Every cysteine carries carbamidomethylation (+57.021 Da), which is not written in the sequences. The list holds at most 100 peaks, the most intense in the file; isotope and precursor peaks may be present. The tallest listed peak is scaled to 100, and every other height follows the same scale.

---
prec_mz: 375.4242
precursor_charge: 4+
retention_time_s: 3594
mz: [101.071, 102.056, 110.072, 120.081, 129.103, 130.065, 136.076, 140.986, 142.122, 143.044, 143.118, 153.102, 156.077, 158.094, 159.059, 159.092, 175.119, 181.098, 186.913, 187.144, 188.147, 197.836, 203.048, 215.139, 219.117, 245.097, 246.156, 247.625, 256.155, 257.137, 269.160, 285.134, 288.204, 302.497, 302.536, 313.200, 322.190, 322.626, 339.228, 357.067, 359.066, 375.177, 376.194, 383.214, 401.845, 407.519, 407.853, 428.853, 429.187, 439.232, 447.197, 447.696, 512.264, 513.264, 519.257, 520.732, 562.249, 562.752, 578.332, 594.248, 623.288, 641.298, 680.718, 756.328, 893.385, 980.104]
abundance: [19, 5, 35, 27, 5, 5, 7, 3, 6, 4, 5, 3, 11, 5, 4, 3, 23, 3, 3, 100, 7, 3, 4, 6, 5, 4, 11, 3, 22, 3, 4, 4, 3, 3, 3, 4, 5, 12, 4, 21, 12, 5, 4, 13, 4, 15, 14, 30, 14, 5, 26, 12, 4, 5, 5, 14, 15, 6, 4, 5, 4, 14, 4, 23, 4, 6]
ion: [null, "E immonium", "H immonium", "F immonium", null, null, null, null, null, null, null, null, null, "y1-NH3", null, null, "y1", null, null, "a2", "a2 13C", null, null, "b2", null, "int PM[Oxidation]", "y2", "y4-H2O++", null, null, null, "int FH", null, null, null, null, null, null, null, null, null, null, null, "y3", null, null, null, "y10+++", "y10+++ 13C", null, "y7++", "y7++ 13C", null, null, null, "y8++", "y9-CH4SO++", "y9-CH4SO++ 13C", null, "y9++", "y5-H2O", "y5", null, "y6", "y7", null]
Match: TLPM[Oxidation]FHDEEHAR - 99%
PTMs: oxidation on M4; Explained intensity: 61%; Backbone bonds with an ion: 9 of 11; Taxon: Homo sapiens; Stretches of unproven order: T1-L2

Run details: Sample source (organism): Homo sapiens. The sample: method: Q Exactive, LC-MS/MS. The peptides come from proteins digested with trypsin. Peptides were fragmented with HCD.